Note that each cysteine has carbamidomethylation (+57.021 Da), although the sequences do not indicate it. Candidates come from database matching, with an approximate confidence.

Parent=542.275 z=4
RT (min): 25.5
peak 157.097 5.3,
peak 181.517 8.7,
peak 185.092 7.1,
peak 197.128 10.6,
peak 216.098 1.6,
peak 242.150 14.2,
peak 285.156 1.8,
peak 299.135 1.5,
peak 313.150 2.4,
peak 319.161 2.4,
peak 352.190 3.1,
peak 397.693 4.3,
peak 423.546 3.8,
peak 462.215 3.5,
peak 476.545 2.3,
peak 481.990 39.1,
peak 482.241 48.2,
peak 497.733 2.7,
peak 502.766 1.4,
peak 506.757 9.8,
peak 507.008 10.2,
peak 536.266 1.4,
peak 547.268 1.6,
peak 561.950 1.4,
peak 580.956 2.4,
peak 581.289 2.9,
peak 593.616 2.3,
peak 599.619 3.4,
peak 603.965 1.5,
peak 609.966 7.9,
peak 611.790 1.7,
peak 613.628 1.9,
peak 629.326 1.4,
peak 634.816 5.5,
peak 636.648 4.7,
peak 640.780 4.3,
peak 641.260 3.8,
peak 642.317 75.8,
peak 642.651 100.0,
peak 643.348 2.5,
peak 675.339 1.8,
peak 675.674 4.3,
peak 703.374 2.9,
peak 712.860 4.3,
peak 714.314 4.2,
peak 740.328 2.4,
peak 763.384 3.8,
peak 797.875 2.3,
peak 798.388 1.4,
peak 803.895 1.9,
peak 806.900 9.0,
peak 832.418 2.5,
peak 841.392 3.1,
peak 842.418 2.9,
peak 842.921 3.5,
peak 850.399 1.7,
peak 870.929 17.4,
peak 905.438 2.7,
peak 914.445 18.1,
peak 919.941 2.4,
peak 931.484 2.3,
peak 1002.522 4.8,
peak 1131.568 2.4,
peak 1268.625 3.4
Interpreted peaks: 319.16 is y3, 703.37 is y6, 352.19 is y6++, 832.42 is y7, 931.48 is y8, 1002.52 is y9, 1131.57 is y10, 1268.63 is y11, 634.82 is y11++, 423.55 is y11+++, 712.86 is y13++, 763.38 is y14++, 806.90 is y15++, 842.42 is y16++, 561.95 is y16+++, 870.93 is y17++, 580.96 is y17+++, 914.45 is y18++, 609.97 is y18+++, 642.32 is y19+++, 481.99 is y19++++, 675.34 is y20+++, 506.76 is y20++++, 242.15 is b3, 798.39 is y15-NH3++, 905.44 is y18-H2O++, 216.10 is int(SGA), 313.15 is int(PSGA), 482.24 is y19++++ isotope, 507.01 is y20++++ isotope, 581.29 is y17+++ isotope, 642.65 is y19+++ isotope, 675.67 is y20+++ isotope, 842.92 is y16++ isotope
Candidate: AAVPSGASTGVHEAVELRDGDK - 99%
Chemical formula: C90H148N28O34; Share of listed intensity explained: 81%; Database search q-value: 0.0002; Measured neutral mass: 2165.071 Da; Residues whose order the peaks leave open: G10-V11, L17-D19, G20-K22

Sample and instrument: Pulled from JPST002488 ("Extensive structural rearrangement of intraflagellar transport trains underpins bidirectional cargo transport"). The origin of the sample is Chlamydomonas reinhardtii. Sample conditions: strain: CC-4422 (dhc1b-3, mt+); genotype: dhc1b-3 temperature-sensitive dynein-2 heavy chain mutant; material: cilia; treatment: 34 °C for 10 hours, in situ DSSO cross-linking; medium: Tris-acetate-phosphate (TAP); extract: DSSO cross-linked peptides, size exclusion chromatography fraction; fraction: SEC C4. Peptides were generated by digestion with trypsin. Which instrument? Orbitrap Eclipse.